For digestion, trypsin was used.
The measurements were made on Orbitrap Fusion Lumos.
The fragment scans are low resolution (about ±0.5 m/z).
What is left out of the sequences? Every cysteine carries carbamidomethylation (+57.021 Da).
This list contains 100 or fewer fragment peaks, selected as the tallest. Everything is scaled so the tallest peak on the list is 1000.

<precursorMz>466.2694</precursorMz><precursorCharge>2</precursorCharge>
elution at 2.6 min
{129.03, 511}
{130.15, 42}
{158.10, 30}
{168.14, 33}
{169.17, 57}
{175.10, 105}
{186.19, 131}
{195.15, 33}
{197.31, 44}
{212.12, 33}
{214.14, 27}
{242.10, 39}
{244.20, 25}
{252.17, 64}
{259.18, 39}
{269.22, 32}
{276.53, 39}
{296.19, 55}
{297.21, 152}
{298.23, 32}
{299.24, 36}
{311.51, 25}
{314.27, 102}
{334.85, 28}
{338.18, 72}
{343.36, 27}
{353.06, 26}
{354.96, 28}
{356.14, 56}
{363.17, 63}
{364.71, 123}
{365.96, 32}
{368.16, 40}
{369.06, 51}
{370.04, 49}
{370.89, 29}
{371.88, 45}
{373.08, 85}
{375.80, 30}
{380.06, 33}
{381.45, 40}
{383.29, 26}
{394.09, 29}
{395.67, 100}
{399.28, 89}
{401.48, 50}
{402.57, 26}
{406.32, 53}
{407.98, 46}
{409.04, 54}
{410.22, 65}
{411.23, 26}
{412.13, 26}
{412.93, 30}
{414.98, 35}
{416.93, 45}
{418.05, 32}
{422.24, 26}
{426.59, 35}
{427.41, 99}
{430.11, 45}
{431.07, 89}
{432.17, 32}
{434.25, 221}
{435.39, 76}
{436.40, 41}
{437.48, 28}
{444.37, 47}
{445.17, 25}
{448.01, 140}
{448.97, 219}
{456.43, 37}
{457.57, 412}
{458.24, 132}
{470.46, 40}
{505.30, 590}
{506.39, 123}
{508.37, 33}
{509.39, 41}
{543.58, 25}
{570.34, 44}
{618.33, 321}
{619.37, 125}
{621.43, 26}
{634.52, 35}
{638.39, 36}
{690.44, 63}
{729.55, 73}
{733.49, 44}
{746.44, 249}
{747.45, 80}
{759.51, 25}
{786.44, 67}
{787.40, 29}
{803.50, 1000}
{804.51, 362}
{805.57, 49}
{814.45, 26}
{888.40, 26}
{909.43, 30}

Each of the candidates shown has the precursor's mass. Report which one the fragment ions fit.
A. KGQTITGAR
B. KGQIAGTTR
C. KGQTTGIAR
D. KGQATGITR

B = KGQIAGTTR. Matched fragment ions of the b and y series: 10 for A, 12 for B, 10 for C and 9 for D.

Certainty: 99%
Peak assignments: 168.14 (b2-H2O+); 169.17 (b2-NH3+); 175.10 (y1+); 186.19 (b2+); 259.18 (y2-NH3+); 296.19 (b3-H2O+); 297.21 (b3-NH3+); 314.27 (b3+); 364.71 (y7-H2O++); 399.28 (a4+); 410.22 (b4-NH3+); 427.41 (b4+); 434.25 (y4+); 435.39 (y4+ M+1); 457.57 (precursor-H2O++); 458.24 (precursor-NH3++); 505.30 (y5+); 506.39 (y5+ M+1); 618.33 (y6+); 619.37 (y6+ M+1); 638.39 (b7-H2O+); 746.44 (y7+); 747.45 (y7+ M+1); 786.44 (y8-NH3+); 787.40 (y8-NH3+ M+1); 803.50 (y8+); 804.51 (y8+ M+1)